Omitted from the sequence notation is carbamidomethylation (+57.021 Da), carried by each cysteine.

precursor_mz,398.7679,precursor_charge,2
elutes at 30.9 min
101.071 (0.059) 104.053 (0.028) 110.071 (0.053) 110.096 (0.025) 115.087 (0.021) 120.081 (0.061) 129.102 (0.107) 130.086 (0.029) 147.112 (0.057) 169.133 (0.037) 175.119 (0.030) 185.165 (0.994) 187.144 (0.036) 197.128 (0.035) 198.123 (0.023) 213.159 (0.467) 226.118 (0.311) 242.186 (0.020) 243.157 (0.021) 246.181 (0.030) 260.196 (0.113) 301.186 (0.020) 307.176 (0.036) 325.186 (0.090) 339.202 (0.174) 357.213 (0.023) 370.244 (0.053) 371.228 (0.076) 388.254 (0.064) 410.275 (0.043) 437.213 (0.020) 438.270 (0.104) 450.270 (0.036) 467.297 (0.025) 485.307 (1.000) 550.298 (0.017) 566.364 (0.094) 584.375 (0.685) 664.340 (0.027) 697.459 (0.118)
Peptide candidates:
1) VIVPQLK, 99%
Modified residues: none
Formula: C38H69N9O9
Calculated mass: 795.5218 Da
Explained intensity: 89%
Protein match: Aminomethyltransferase, mitochondrial (AMT, P48728)
Protein positions: 307-313
Species: Homo sapiens
Order not shown by the fragments: none
Annotation: immonium Q (101.071) | y1-H2O (129.102) | y1-NH3 (130.086) | y1 (147.112) | VP-CO internal (169.133) | a2 (185.165) | VP internal (197.128) | PQ-CO internal (198.123) | b2 (213.159) | PQ internal (226.118) | y2-H2O (242.186) | y4 2+ (243.157) | y2 (260.196) | VPQ internal (325.186) | PQL internal (339.202) | y3-H2O (370.244) | y3-NH3 (371.228) | y3 (388.254) | IVPQ internal (438.270) | y4-H2O (467.297) | y4 (485.307) | y5 (584.375) | y6 (697.459)

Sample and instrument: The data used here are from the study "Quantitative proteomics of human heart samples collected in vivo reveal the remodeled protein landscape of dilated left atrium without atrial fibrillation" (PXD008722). Derived from Homo sapiens. Recorded for this sample: material: right atrium biopsy; clinical group: mitral valve regurgitation; fraction: 3. The sample was digested using trypsin. Mass spectrometer Q Exactive, fragmentation HCD.